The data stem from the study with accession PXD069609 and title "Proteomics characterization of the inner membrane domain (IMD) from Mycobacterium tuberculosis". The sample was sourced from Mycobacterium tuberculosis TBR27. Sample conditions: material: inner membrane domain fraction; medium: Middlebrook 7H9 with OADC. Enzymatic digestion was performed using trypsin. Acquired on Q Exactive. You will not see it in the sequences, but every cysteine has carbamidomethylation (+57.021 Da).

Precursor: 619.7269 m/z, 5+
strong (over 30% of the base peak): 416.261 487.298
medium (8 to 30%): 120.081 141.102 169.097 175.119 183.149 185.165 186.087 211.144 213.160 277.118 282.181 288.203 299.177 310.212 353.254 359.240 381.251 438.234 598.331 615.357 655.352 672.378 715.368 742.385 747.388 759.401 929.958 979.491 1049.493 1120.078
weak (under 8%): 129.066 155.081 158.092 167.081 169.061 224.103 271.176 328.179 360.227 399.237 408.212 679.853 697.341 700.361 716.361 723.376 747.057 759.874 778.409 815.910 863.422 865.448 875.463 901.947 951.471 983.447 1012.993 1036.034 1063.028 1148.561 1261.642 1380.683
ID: APLVTVDRVESFDIFAHLGGGGPSGQAGALR
Estimated probability: 0.90
Modified residues: none; Calculated mass: 3093.5996 Da; Precursor mass error: -0.5 ppm; Explained intensity: 72%; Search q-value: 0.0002; From protein: Small ribosomal subunit protein uS9 (rpsI, P9WH25); Position in protein: 71-101; Taxon: Mycobacterium tuberculosis
Fragment annotation:
175.119  y1
288.203  y2
359.240  y3
416.261  y4
487.298  y5
615.357  y6
672.378  y7
169.097  b2
282.181  b3
381.251  b4
715.368  b13 2+
1120.078  b22 2+
747.057  b22 3+
158.092  y1-NH3
271.176  y2-NH3
399.237  y4-NH3
598.331  y6-NH3
655.352  y7-NH3
328.179  y7-NH3 2+
742.385  y8-NH3
141.102  a2
353.254  a4
129.066  internal AG
155.081  internal GP
183.149  internal PL-CO
185.165  internal LV-CO
186.087  internal GQ
211.144  internal PL
213.160  internal LV
310.212  internal PLV
120.081  imm(F)
747.388  b22 3+ 13C